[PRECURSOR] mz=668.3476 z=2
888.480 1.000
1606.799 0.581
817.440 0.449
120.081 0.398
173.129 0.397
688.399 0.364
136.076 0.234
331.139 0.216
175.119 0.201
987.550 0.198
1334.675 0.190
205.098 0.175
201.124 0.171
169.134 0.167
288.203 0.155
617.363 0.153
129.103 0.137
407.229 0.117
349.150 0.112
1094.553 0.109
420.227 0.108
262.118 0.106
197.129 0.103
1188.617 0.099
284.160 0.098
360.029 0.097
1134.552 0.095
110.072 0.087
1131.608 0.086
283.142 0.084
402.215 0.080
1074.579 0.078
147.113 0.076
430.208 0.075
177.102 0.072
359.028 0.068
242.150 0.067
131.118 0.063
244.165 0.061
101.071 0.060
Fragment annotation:
y1 +R: 175.119
y2 +I: 288.203
y5 +TVE: 617.363
y6 +A: 688.399
y7 +E: 817.440
y8 +A: 888.480
y9 +V: 987.550
y10 +S: 1074.579
y11 +G: 1131.608
y12 +G: 1188.617
b2 +FG: 205.098
b3 +G: 262.118
b4 +S: 349.150
b4-H2O: 331.139
b5-H2O: 430.208
a2: 177.102
int. TV-CO: 173.129
int. TV: 201.124
imm. F: 120.081
Peptide: FGGSVAEATVEIR, probability 0.99
Modified residues: none
Molecular formula: C58H94N16O20
Theoretical neutral mass: 1334.6830 Da
Explained intensity: 63%
Backbone bonds with an ion: 10 of 12
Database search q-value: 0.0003
Species: Sordaria macrospora
Order taken from the database: T9-E11

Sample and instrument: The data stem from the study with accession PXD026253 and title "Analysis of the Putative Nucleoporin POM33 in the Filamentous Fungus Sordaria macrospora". The sample was prepared from Sordaria macrospora. The study asks which proteins interact with the putative nucleoporin POM33 in Sordaria macrospora, and whether it anchors the STRIPAK complex. TagRFP-T pulldowns from a POM33-TagRFP-T complemented deletion strain were compared with a free TagRFP-T control strain, with three biological replicates in two independent experiments, followed by label-free quantification. Experimental condition: material: mycelium; medium: biomalt maize medium (BMM), liquid; time: 3 days growth; extract: anti-TagRFP-T pulldown, in-gel tryptic digest. The protease here was trypsin. These spectra were measured on Q Exactive HF. These are deconvoluted peaks, so an ion of higher charge, the precursor included, can appear at its 1+ m/z.